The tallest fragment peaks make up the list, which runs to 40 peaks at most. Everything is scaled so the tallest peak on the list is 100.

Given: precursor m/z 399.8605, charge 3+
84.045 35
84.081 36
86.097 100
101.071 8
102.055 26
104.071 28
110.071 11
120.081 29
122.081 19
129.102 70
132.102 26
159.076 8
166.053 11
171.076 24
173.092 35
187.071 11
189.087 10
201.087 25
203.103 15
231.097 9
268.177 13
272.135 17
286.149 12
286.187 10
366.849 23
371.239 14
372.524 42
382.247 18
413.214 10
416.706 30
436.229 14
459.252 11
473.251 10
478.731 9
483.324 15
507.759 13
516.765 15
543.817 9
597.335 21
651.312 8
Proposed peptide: RDFQERLSM[Oxidation] (confident, 99%)
PTMs: oxidation on M9
Monoisotopic mass: 1196.5608 Da
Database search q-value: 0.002
Source protein: Rho guanine nucleotide exchange factor 18 (ARHGEF18, Q6ZSZ5)
Order not shown by the fragments: R1-D2, F3-Q4, E5-R6
Annotation: [(166.053, "y1"), (651.312, "y5"), (272.135, "b2"), (416.706, "b6^2"), (473.251, "b7^2"), (516.765, "b8^2"), (189.087, "y2-CH4SO"), (507.759, "b8-H2O^2"), (84.045, "immonium E-H2O"), (86.097, "immonium L/I"), (101.071, "immonium Q"), (102.055, "immonium E"), (120.081, "immonium F")]

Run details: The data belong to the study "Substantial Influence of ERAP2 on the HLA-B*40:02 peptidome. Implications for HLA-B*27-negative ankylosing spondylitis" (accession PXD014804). Sample species: Homo sapiens. Conditions of this sample: strain: HMy2.C1R transfected with HLA-B*40:02; material: B lymphoblastoid cells; extract: HLA class I-bound peptides (W6/32 immunoaffinity, acid elution). Data were acquired on peptides that had not been treated with a protease. The fragmentation method was HCD, and the measurements were made on Q Exactive.